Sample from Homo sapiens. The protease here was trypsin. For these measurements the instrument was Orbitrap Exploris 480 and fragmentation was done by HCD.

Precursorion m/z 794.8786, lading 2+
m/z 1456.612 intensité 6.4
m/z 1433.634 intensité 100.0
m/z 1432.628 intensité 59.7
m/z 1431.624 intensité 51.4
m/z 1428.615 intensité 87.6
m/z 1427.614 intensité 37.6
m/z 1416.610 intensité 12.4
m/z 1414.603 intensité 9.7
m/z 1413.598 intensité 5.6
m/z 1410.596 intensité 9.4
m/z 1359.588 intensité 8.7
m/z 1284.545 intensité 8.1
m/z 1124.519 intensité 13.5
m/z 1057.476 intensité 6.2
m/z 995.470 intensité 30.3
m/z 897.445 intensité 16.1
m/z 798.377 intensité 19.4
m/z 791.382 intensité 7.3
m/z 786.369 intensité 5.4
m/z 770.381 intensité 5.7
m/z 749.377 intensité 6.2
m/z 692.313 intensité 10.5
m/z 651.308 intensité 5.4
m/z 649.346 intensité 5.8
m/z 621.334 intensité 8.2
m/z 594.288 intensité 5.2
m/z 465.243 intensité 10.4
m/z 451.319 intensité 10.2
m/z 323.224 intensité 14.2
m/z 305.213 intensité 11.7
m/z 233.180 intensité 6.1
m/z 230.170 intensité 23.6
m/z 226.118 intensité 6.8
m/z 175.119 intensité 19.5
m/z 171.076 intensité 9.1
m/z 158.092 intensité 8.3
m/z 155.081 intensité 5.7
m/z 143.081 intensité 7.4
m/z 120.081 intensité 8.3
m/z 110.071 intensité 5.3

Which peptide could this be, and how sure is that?
- [TMTpro]-C[Carbamidomethyl]EGFVC[Carbamidomethyl]AQTGR (confidence 99%)

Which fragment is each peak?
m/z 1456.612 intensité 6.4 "?"
m/z 1433.634 intensité 100.0 "?"
m/z 1432.628 intensité 59.7 "?"
m/z 1431.624 intensité 51.4 "?"
m/z 1428.615 intensité 87.6 "?"
m/z 1427.614 intensité 37.6 "?"
m/z 1416.610 intensité 12.4 "?"
m/z 1414.603 intensité 9.7 "?"
m/z 1413.598 intensité 5.6 "?"
m/z 1410.596 intensité 9.4 "?"
m/z 1359.588 intensité 8.7 "?"
m/z 1284.545 intensité 8.1 "?"
m/z 1124.519 intensité 13.5 "y_10"
m/z 1057.476 intensité 6.2 "b_6"
m/z 995.470 intensité 30.3 "y_9"
m/z 897.445 intensité 16.1 "b_5"
m/z 798.377 intensité 19.4 "b_4"
m/z 791.382 intensité 7.3 "y_7"
m/z 786.369 intensité 5.4 "precursor-NH3^2+"
m/z 770.381 intensité 5.7 "a_4"
m/z 749.377 intensité 6.2 "?"
m/z 692.313 intensité 10.5 "y_6"
m/z 651.308 intensité 5.4 "b_3"
m/z 649.346 intensité 5.8 "?"
m/z 621.334 intensité 8.2 "?"
m/z 594.288 intensité 5.2 "b_2"
m/z 465.243 intensité 10.4 "b_1"
m/z 451.319 intensité 10.2 "?"
m/z 323.224 intensité 14.2 "?"
m/z 305.213 intensité 11.7 "cleaved tag"
m/z 233.180 intensité 6.1 "?"
m/z 230.170 intensité 23.6 "?"
m/z 226.118 intensité 6.8 "?"
m/z 175.119 intensité 19.5 "y_1"
m/z 171.076 intensité 9.1 "?"
m/z 158.092 intensité 8.3 "y_1-NH3"
m/z 155.081 intensité 5.7 "?"
m/z 143.081 intensité 7.4 "?"
m/z 120.081 intensité 8.3 "immonium F"
m/z 110.071 intensité 5.3 "?"